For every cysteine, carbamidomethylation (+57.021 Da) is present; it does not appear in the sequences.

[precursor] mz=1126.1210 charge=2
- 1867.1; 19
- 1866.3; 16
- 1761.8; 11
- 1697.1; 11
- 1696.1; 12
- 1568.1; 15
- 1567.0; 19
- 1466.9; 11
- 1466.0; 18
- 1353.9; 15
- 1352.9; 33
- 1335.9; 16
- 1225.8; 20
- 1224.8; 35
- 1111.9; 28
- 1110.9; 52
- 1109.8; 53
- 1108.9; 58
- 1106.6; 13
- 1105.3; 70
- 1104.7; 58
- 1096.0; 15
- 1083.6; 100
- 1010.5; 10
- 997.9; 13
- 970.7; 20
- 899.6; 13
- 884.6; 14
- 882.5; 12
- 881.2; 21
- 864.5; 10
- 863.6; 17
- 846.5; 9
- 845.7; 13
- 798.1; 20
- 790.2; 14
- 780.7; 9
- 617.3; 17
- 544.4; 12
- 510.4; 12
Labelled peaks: y5 (544.4) | y8 (884.6) | y11 (1224.8) | y12 (1352.9) | y13 (1466.0) | y14 (1567.0) | y15 (1696.1) | y17 (1866.3) | b8 (899.6) | b14(2+) (798.1) | y12-NH3 (1335.9) | b8-NH3 (882.5) | b9-NH3 (1010.5) | y11 iso1 (1225.8) | y12 iso1 (1353.9) | y13 iso1 (1466.9) | y14 iso1 (1568.1) | y15 iso1 (1697.1) | y17 iso1 (1867.1)
Hits:
1. [Carbamyl]-KVDGLETIQNPENILALVNK (confidence 0.60)
2. K[Carbamyl]VDGLETIQNPENILALVNK (confidence 0.25)
3. another sequence or form (confidence 0.15)
Source protein: Putative carboxypeptidase YodJ (yodJ, O34866) | Residues: 73-92 | Observed mass: 2250.227 Da

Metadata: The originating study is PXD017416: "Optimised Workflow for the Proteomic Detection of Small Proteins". Sample species: Bacillus subtilis subsp. subtilis str. 168. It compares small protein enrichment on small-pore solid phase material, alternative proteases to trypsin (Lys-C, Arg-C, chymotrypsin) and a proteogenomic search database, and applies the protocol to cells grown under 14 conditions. Recorded for this sample: strain: 168 trp+; material: cells; extract: Lys-C digest; method: LTQ Orbitrap Elite, CID. Protease: trypsin. Fragmentation: CID. The fragment scans are low resolution (about ±0.5 m/z).